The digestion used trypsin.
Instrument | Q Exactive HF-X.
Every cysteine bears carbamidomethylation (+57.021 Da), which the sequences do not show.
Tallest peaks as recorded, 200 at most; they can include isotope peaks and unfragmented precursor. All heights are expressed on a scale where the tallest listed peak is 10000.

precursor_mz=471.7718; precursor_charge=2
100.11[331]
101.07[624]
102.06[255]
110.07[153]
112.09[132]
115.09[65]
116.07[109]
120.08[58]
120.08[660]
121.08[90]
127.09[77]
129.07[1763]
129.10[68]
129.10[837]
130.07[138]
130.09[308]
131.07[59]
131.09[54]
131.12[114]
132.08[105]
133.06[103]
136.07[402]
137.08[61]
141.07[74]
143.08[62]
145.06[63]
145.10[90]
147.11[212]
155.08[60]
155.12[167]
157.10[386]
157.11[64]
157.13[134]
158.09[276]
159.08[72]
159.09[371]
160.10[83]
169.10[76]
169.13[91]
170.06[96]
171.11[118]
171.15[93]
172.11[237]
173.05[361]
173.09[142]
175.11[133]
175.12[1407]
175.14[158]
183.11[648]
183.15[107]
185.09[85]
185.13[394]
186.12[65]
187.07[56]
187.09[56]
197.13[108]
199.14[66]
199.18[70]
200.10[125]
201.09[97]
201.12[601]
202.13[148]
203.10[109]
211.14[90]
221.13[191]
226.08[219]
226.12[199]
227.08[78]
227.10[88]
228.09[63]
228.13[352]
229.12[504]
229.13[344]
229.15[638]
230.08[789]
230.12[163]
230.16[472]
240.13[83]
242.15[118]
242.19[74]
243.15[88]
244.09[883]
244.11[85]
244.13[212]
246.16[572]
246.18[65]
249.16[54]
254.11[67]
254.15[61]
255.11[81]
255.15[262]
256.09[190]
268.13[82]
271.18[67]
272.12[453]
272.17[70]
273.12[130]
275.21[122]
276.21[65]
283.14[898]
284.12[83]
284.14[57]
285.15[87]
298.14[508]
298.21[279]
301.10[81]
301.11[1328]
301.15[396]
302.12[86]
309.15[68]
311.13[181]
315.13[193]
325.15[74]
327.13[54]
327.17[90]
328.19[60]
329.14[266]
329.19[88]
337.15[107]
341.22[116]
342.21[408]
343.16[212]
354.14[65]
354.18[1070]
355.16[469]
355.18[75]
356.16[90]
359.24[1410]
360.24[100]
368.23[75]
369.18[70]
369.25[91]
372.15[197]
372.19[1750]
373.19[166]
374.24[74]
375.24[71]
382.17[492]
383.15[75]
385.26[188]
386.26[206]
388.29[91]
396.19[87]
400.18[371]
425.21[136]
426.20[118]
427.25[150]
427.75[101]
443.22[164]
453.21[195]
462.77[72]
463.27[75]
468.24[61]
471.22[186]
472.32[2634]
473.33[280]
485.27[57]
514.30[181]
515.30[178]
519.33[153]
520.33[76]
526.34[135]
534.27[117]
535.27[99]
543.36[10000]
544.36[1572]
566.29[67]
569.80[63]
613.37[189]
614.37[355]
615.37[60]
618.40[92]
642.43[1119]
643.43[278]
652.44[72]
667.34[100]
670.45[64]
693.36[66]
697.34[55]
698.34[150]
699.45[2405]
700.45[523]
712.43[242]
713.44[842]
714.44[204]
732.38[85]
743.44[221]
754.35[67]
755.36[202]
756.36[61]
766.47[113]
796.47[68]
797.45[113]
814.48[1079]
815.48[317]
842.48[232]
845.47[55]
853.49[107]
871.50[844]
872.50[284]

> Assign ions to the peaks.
[(543.36, "y5"), (699.45, "y7"), (129.07, "b2"), (372.19, "a5"), (544.36, "y5 M+1"), (359.24, "y3"), (175.12, "y1"), (301.11, "b4"), (642.43, "y6"), (814.48, "y8"), (244.09, "b3"), (871.50, "y9"), (129.10, "int(GV-CO)"), (230.08, "int(GDG)"), (101.07, "a2"), (246.16, "y2"), (700.45, "y7 M+1"), (382.17, "b5-H2O"), (272.12, "int(DGV)"), (342.21, "y3-NH3"), (185.13, "int(AI)"), (157.10, "int(GV)"), (400.18, "b5"), (173.05, "int(GD)"), (228.13, "int(GVA)"), (229.13, "y2-NH3"), (815.48, "y8 M+1"), (872.50, "y9 M+1"), (298.21, "int(AIL)"), (643.43, "y6 M+1"), (158.09, "y1-NH3"), (329.14, "int(GDGV)"), (226.08, "b3-H2O"), (343.16, "int(DGVA)"), (453.21, "b6-H2O"), (373.19, "a5 M+1"), (427.25, "y9-H2O++"), (526.34, "y5-NH3"), (157.13, "int(AI-CO)"), (112.09, "imm(R-NH3)"), (273.12, "a4"), (171.11, "int(VA)"), (341.22, "int(GVAI)"), (797.45, "y8-NH3"), (853.49, "y9-H2O"), (427.75, "y9-H2O++ M+1"), (360.24, "y3 M+1"), (369.25, "int(AILA)"), (302.12, "b4 M+1"), (463.27, "p-H2O++ M+1"), (462.77, "p-H2O++"), (796.47, "y8-H2O"), (566.29, "b7-H2O"), (157.11, "y1-H2O"), (145.06, "int(GD-CO)")]

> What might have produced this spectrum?
AGDGVAILAR
Match probability: 0.99
Not ruled out: none close
Probably mixed in: VEVVEPLR [z=2] - b2 229.12, b3 328.19, y3 385.26, y4 514.30, y5 613.37, y6 712.43